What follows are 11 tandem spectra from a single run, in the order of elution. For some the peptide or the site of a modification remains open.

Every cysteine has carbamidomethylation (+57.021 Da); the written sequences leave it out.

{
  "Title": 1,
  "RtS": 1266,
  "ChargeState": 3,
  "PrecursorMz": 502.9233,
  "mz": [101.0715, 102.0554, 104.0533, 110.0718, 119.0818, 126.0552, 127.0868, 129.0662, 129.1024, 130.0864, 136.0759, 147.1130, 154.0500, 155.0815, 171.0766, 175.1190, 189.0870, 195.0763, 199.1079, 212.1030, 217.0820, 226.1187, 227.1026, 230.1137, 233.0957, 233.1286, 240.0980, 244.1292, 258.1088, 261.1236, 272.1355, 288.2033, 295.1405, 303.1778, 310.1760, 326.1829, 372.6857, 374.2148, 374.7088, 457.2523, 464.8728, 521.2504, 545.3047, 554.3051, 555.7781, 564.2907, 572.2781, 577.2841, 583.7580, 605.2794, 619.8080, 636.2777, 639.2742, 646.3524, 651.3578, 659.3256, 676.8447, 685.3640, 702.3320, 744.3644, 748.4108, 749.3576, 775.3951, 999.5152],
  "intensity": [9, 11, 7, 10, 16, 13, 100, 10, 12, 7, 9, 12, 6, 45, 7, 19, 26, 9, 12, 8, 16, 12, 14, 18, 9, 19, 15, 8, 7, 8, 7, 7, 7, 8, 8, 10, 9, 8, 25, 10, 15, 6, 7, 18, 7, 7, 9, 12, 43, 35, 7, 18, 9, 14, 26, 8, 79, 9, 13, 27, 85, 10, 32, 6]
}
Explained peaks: y(1) +R at 175.1190, y(4) +PQG at 457.2523, y(5) +P at 554.3051, y(6) +P at 651.3578, y(6)++ at 326.1829, y(7) +P at 748.4108, y(7)++ at 374.7088, y(10) +GGH at 999.5152, y(11)++ +Q at 564.2907, y(13)++ +PQ at 676.8447, b(2) +GP at 155.0815, y(11)-NH3++ at 555.7781, y(12)-NH3++ at 619.8080, a(2) at 127.0868, internal PQ at 226.1187, internal PQQGGH at 605.2794, immonium Q at 101.0715, immonium H at 110.0718
Best hit: GPPQQGGHPPPPQGR
Assignment confidence: secure
Next best: none
Mods: none; Mass error: -0.5 ppm

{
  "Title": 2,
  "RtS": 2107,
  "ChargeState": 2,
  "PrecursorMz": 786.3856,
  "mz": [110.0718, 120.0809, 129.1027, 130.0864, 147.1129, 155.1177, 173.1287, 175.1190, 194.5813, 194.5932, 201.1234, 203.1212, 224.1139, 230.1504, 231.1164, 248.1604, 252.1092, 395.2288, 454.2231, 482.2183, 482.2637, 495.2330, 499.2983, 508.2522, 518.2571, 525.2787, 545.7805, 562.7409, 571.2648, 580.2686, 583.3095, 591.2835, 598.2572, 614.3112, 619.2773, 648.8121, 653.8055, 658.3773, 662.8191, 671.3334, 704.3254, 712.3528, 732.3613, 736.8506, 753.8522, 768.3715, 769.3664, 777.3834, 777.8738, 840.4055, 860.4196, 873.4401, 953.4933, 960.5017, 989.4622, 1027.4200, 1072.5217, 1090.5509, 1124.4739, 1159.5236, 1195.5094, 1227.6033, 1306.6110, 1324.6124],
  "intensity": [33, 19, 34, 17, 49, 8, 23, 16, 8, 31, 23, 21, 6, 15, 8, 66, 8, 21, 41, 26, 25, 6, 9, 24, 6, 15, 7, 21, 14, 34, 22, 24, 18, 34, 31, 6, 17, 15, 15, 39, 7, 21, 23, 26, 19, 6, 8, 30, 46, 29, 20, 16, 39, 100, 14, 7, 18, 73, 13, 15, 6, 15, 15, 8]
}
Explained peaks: y(1) +K at 147.1129, y(2) +T at 248.1604, y(3) +F at 395.2288, y(4) +S at 482.2637, y(5) +T at 583.3095, y(6) +E at 712.3528, y(7) +Q at 840.4055, y(8) +L at 953.4933, y(9) +H at 1090.5509, y(9)++ at 545.7805, y(10) +H at 1227.6033, y(10)++ at 614.3112, y(11)++ +N at 671.3334, y(12)++ +M at 736.8506, b(2) +VM at 231.1164, b(4) +NH at 482.2183, b(5) +H at 619.2773, b(6) +L at 732.3613, b(7) +Q at 860.4196, b(8) +E at 989.4622, b(8)++ at 495.2330, b(11) +TSF at 1324.6124, y(1)-H2O at 129.1027, y(1)-NH3 at 130.0864, y(2)-H2O at 230.1504, b(10)-H2O at 1159.5236, b(10)-H2O++ at 580.2686, b(11)-H2O at 1306.6110, b(11)-H2O++ at 653.8055, b(12)-H2O++ at 704.3254, a(2) at 203.1212, a(4) at 454.2231, a(5) at 591.2835, parent-H2O++ at 777.3834, parent-NH3++ at 777.8738, internal NH-CO at 224.1139, internal NH at 252.1092, internal HLQE at 508.2522, immonium H at 110.0718, immonium F at 120.0809
Best hit: VMNHHLQETSFTK
Assignment confidence: secure
Next best: none
Mods: none; Mass error: +0.3 ppm

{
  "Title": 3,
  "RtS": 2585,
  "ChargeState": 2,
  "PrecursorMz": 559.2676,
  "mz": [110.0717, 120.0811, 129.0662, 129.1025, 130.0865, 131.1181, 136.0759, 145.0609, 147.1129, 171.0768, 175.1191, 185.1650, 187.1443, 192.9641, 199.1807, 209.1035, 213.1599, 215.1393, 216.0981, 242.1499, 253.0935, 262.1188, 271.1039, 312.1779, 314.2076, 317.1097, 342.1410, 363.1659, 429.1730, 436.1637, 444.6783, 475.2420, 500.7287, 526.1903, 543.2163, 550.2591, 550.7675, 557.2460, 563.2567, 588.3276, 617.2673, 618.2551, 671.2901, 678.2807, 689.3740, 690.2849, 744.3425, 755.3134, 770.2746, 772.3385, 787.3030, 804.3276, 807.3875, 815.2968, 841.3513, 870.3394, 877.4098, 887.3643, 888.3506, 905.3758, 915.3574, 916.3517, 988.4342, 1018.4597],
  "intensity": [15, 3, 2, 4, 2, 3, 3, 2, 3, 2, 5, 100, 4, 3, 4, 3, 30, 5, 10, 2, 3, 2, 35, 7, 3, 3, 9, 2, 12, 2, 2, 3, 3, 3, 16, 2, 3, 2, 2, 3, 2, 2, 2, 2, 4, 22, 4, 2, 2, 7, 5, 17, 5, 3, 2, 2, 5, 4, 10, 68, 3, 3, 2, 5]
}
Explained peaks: y(2) +HD at 271.1039, y(3) +A at 342.1410, y(4) +S at 429.1730, y(5) +N at 543.2163, y(6) +F at 690.2849, y(7) +N at 804.3276, y(8) +T at 905.3758, y(9) +I at 1018.4597, b(2) +VI at 213.1599, b(3) +T at 314.2076, y(2)-H2O at 253.0935, y(5)-NH3 at 526.1903, y(7)-NH3 at 787.3030, y(8)-H2O at 887.3643, y(8)-NH3 at 888.3506, y(8)-NH3++ at 444.6783, y(9)-H2O++ at 500.7287, a(2) at 185.1650, parent-H2O++ at 550.2591, internal IT-CO at 187.1443, internal AH at 209.1035, internal IT at 215.1393, internal TN at 216.0981, internal NF at 262.1188, internal TNF at 363.1659, immonium H at 110.0717, immonium F at 120.0811
Best hit: VITNFNSAHD
Assignment confidence: secure
Next best: none
Mods: none; Mass error: +0.6 ppm

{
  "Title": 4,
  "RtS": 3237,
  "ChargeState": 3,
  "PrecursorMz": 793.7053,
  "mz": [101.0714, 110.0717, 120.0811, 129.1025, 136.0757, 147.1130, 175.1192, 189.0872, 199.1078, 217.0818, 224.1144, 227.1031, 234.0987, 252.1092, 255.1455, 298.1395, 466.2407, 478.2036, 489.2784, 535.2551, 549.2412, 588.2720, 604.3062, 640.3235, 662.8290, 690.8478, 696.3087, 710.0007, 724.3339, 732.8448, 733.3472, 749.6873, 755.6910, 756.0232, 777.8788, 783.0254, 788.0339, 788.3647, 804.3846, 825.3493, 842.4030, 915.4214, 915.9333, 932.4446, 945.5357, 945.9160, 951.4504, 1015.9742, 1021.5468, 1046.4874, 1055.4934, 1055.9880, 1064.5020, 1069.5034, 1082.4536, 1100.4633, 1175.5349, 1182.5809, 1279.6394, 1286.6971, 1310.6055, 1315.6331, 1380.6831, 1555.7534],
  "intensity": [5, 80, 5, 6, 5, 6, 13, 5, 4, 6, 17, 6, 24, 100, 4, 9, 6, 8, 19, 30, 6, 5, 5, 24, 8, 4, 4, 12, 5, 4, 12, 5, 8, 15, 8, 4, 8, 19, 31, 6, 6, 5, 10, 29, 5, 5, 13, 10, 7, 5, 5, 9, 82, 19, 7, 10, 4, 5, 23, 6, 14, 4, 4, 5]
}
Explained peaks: y(1) +R at 175.1192, y(4) +SQV at 489.2784, y(5) +D at 604.3062, y(6) +E at 733.3472, y(7) +A at 804.3846, y(8) +Q at 932.4446, y(9) +H at 1069.5034, y(9)++ at 535.2551, y(10) +L at 1182.5809, y(11) +P at 1279.6394, y(11)++ at 640.3235, y(12) +T at 1380.6831, y(12)++ at 690.8478, y(14)++ +SS at 777.8788, y(15)++ +E at 842.4030, y(16)++ +F at 915.9333, y(17)++ +A at 951.4504, y(18)++ +E at 1015.9742, y(19)++ +P at 1064.5020, y(19)+++ at 710.0007, y(20)+++ +H at 755.6910, b(3) +GGH at 252.1092, b(5) +PE at 478.2036, b(6) +A at 549.2412, b(7) +F at 696.3087, b(8) +E at 825.3493, b(11) +SST at 1100.4633, b(13) +PL at 1310.6055, b(14)++ +H at 724.3339, b(15)++ +Q at 788.3647, b(18)++ +AED at 945.9160, y(8)-NH3 at 915.4214, y(19)-H2O++ at 1055.4934, y(19)-NH3++ at 1055.9880, b(3)-H2O at 234.0987, b(11)-H2O at 1082.4536, a(3) at 224.1144, parent-NH3+++ at 788.0339, internal ST at 189.0872, internal TP at 199.1078, internal ES at 217.0818, internal PE at 227.1031, internal PEA at 298.1395, immonium Q at 101.0714, immonium H at 110.0717, immonium F at 120.0811, y(20)+++ 13C at 756.0232
Best hit: GGHPEAFESSTPLHQAEDSQVR
Assignment confidence: secure
Next best: none
Mods: none; Mass error: +2.2 ppm

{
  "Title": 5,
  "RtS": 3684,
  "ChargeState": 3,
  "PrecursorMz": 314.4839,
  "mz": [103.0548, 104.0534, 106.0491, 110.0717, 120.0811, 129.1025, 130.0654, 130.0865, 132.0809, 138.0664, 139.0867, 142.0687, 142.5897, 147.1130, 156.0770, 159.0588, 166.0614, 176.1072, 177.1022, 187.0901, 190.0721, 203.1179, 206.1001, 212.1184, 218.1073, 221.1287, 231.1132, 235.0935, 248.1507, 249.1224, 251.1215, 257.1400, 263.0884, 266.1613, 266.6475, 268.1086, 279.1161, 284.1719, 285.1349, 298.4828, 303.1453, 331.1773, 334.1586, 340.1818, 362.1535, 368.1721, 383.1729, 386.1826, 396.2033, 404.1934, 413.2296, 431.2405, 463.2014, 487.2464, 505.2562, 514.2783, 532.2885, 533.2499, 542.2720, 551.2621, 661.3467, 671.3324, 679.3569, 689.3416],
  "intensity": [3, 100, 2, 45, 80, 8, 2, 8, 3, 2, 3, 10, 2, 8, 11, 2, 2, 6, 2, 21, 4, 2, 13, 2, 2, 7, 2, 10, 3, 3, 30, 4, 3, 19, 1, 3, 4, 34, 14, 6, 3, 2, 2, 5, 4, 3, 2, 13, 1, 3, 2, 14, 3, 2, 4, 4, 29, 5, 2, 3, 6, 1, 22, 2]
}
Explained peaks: y(1) +K at 147.1130, y(2) +H at 284.1719, y(2)++ at 142.5897, y(3) +F at 431.2405, y(4) +T at 532.2885, y(4)++ at 266.6475, y(5) +F at 679.3569, y(5)++ at 340.1818, b(2) +MM at 263.0884, y(1)-H2O at 129.1025, y(1)-NH3 at 130.0865, y(2)-H2O at 266.1613, y(3)-H2O at 413.2296, y(4)-H2O at 514.2783, y(5)-H2O at 661.3467, y(5)-H2O++ at 331.1773, a(2) at 235.0935, internal FT-CO at 221.1287, internal FT-H2O at 231.1132, internal FT at 249.1224, internal MF-CO at 251.1215, internal FH-CO at 257.1400, internal MF at 279.1161, internal FH at 285.1349, internal TFH-H2O at 368.1721, internal TFH at 386.1826, internal FTFH at 533.2499, immonium M at 104.0534, immonium H at 110.0717, immonium F at 120.0811
Best hit: MMFTFHK
Assignment confidence: secure
Next best: none
Mods: none; Mass error: -0.0 ppm

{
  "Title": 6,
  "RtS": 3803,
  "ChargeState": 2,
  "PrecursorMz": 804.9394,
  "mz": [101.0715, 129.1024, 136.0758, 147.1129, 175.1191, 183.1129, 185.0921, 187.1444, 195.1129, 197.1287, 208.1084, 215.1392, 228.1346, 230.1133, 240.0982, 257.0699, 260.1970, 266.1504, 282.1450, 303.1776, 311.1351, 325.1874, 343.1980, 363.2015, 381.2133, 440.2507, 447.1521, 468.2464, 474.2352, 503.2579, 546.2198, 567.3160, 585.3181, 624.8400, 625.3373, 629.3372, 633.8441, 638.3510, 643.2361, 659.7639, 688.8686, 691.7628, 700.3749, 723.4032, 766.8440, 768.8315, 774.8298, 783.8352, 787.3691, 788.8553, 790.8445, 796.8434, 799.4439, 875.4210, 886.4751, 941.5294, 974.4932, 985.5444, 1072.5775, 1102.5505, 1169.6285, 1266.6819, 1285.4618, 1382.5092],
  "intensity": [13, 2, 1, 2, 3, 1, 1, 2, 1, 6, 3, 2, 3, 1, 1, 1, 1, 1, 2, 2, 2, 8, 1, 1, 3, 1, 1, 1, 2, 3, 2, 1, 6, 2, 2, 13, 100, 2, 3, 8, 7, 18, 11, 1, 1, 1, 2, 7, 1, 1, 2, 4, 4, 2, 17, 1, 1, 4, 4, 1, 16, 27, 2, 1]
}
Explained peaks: y(1) +R at 175.1191, y(6) at 629.3372, y(7) +A at 700.3749, y(8) +V at 799.4439, y(9) +S at 886.4751, y(10) +V at 985.5444, y(11) +S at 1072.5775, y(12) +P at 1169.6285, y(12)++ at 585.3181, y(13) +P at 1266.6819, y(13)++ at 633.8441, b(2) +LT at 215.1392, b(3) +Q at 343.1980, b(4) +P at 440.2507, b(7) +PSV at 723.4032, y(13)-H2O++ at 624.8400, y(13)-NH3++ at 625.3373, y(14)-H2O++ at 688.8686, b(2)-H2O at 197.1287, b(3)-H2O at 325.1874, a(2) at 187.1444, internal PS at 185.0921, internal PP at 195.1129, internal TQ at 230.1133, internal PPS at 282.1450, internal PPSV at 381.2133, internal PPSVS at 468.2464, internal PPSVSV at 567.3160, immonium Q at 101.0715
Best hit: LTQPPSVSVAPGQTAR
Assignment confidence: secure
Next best: none
Mods: none; Mass error: +0.7 ppm

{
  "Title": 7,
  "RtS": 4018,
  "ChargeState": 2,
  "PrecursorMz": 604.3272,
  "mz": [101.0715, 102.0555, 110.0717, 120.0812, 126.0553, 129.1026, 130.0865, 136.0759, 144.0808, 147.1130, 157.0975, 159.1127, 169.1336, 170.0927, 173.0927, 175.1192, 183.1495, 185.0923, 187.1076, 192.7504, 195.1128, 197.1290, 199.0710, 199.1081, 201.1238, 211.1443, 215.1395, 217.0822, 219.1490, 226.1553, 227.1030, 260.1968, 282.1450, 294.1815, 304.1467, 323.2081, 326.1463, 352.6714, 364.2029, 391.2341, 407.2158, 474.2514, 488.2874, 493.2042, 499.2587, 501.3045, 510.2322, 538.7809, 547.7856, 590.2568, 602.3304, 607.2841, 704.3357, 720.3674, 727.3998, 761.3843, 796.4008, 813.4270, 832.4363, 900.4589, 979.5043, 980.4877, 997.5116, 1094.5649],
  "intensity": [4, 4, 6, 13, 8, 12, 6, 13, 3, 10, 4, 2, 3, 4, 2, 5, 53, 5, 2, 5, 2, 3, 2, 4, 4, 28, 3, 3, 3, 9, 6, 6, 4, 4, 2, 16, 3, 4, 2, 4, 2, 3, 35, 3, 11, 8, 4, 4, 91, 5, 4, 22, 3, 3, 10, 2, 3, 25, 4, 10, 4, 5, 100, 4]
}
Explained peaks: y(2) +KF at 294.1815, y(3) +P at 391.2341, y(4) +P at 488.2874, y(5) +N at 602.3304, y(7) +PN at 813.4270, y(7)++ at 407.2158, y(8) +S at 900.4589, y(9) +P at 997.5116, y(9)++ at 499.2587, y(10) +P at 1094.5649, y(10)++ at 547.7856, b(2) +LP at 211.1443, b(7) at 720.3674, y(7)-NH3 at 796.4008, y(9)-H2O at 979.5043, y(9)-NH3 at 980.4877, y(10)-H2O++ at 538.7809, a(2) at 183.1495, internal PS-CO at 157.0975, internal PS at 185.0923, internal PP at 195.1128, internal PK at 226.1553, internal PPS at 282.1450, internal PPK at 323.2081, internal PNN at 326.1463, internal PSPNN at 510.2322, internal PPSPNN at 607.2841, immonium F at 120.0812
Best hit: LPPSPNNPPKF
Assignment confidence: secure
Next best: none
Mods: none; Mass error: +0.1 ppm

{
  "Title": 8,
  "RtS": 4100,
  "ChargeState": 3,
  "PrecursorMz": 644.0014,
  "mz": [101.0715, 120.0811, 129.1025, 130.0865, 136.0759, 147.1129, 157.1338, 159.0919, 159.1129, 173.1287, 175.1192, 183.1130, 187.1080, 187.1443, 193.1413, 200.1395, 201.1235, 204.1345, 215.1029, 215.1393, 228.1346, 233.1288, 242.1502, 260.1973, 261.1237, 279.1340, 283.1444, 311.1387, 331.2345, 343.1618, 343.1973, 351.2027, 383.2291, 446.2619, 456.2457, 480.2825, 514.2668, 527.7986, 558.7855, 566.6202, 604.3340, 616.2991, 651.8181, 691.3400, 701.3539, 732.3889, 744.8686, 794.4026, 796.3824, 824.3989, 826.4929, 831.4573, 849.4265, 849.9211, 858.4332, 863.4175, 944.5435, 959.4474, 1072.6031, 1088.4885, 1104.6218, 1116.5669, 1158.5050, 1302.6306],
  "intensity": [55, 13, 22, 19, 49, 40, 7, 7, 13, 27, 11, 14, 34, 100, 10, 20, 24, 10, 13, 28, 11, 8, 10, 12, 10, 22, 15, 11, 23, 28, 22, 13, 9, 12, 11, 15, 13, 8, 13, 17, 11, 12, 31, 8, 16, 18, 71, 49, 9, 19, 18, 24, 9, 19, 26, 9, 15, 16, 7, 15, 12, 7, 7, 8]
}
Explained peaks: y(1) +K at 147.1129, y(2) +L at 260.1973, y(3) +A at 331.2345, y(4) +N[Deamidated] at 446.2619, y(10) at 1116.5669, y(10)++ at 558.7855, y(11)++ +D at 616.2991, y(12) +A at 1302.6306, y(12)++ at 651.8181, y(13)++ +V at 701.3539, y(14)++ +S at 744.8686, y(15)++ +V at 794.4026, y(16)++ +Q at 858.4332, b(2) +TL at 215.1393, b(3) +Q at 343.1973, y(1)-H2O at 129.1025, y(1)-NH3 at 130.0865, y(9)-H2O++ at 514.2668, y(16)-H2O++ at 849.4265, y(16)-NH3++ at 849.9211, a(2) at 187.1443, internal VS-CO at 159.1129, internal VS at 187.1080, internal QV-CO at 200.1395, internal QV at 228.1346, internal LQ at 242.1502, immonium Q at 101.0715
Best hit: TLQVSVADAEQRGEN[Deamidated]ALK
Assignment confidence: secure
Next best: none
Mods: deamidation on N15; Mass error: +1.1 ppm

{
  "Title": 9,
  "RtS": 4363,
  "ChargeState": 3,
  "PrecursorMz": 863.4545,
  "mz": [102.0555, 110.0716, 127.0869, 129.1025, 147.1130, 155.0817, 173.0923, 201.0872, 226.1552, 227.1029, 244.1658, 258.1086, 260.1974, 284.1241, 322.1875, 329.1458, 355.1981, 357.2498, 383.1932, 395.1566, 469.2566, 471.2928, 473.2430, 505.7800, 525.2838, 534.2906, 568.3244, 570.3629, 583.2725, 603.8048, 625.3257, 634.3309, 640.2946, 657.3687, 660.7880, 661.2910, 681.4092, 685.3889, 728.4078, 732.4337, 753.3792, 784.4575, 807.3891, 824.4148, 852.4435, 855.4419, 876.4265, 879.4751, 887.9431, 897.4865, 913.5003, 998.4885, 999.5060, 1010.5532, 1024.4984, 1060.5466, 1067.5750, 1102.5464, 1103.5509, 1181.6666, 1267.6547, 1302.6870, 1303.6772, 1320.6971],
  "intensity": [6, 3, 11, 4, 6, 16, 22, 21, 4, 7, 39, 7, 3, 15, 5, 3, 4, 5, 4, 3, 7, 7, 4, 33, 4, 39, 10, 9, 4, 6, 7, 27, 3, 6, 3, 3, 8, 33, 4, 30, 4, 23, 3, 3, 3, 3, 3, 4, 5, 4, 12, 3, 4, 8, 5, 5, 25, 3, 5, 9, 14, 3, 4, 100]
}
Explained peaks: y(1) +K at 147.1130, y(2) +P at 244.1658, y(3) +L at 357.2498, y(4) +N at 471.2928, y(5) +V at 570.3629, y(6) +D at 685.3889, y(7) +V at 784.4575, y(8) +E at 913.5003, y(9) +P at 1010.5532, y(9)++ at 505.7800, y(10) +G at 1067.5750, y(10)++ at 534.2906, y(12) +AE at 1267.6547, y(12)++ at 634.3309, y(1)-H2O at 129.1025, y(2)-H2O at 226.1552, y(10)-H2O++ at 525.2838, y(12)-H2O++ at 625.3257, b(11)-H2O at 1303.6772, internal PG-CO at 127.0869, internal PG at 155.0817, internal AE-CO at 173.0923, internal AE at 201.0872, internal PE at 227.1029, internal AEG at 258.1086, internal EGP at 284.1241, internal DVN at 329.1458, internal GPEV at 383.1932, immonium E at 102.0555
Best hit: [Acetyl]-KMPKFSMPGFKAEGPEVDVNLPK
Assignment confidence: probable
Next best: none
Mods: acetylation on the N-terminus; Mass error: +9.2 ppm

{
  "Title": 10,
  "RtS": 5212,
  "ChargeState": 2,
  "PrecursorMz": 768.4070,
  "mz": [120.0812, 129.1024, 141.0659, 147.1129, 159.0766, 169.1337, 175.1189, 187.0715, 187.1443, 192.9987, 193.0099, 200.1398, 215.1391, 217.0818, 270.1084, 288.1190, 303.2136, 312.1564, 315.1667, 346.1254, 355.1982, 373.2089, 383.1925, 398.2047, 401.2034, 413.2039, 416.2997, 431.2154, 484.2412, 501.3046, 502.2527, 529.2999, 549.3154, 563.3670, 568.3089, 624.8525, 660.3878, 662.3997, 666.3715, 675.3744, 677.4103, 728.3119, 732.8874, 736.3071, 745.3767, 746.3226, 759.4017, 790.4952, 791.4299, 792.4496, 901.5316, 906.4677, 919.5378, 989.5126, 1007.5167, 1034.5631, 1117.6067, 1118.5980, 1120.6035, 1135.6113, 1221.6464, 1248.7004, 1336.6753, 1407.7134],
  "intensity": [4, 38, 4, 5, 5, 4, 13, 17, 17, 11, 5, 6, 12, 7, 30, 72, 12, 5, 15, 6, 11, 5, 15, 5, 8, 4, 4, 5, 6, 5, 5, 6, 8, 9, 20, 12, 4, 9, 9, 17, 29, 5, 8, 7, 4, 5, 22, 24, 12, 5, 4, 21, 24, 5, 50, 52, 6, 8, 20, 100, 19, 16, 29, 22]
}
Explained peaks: nothing assigned
Best hit: unidentified

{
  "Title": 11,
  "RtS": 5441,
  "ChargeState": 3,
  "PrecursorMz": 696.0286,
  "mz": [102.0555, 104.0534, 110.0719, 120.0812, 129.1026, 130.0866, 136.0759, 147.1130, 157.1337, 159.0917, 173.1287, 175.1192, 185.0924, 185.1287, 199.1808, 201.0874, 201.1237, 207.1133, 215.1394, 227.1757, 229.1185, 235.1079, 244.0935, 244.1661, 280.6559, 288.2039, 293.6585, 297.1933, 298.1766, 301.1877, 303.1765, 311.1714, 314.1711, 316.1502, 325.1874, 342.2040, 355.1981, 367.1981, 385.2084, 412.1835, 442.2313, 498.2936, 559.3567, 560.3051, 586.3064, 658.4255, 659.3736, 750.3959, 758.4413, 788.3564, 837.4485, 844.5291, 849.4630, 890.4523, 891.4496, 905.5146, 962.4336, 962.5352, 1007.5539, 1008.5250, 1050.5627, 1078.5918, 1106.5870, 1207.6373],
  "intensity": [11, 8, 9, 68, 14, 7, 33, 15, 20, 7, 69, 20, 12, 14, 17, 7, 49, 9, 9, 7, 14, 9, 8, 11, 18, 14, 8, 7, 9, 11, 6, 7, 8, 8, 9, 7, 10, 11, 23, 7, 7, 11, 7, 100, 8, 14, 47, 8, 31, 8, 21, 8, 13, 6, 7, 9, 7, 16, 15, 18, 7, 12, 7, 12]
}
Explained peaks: y(1) +K at 147.1130, y(6) at 560.3051, y(6)++ at 280.6559, y(7) +V at 659.3736, y(8) +V at 758.4413, y(9) +F at 905.5146, y(10) +G at 962.5352, y(12) +GS at 1106.5870, y(13) +T at 1207.6373, b(2) +SI at 201.1237, y(1)-H2O at 129.1026, y(1)-NH3 at 130.0866, b(4)-H2O at 385.2084, b(5)-H2O at 498.2936, a(2) at 173.1287, internal PS at 185.0924, internal AE at 201.0874, internal YA-CO at 207.1133, internal IT at 215.1394, internal YA at 235.1079, internal VPSA at 355.1981, immonium E at 102.0555, immonium F at 120.0812, immonium Y at 136.0759
Best hit: SITTIYAETGSGFVVPSASAK
Assignment confidence: secure
Next best: none
Mods: none; Mass error: +0.5 ppm

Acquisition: Source species: Homo sapiens. Conditions of this sample: material: saliva; clinical group: healthy; fraction: 8. Frag. method: HCD.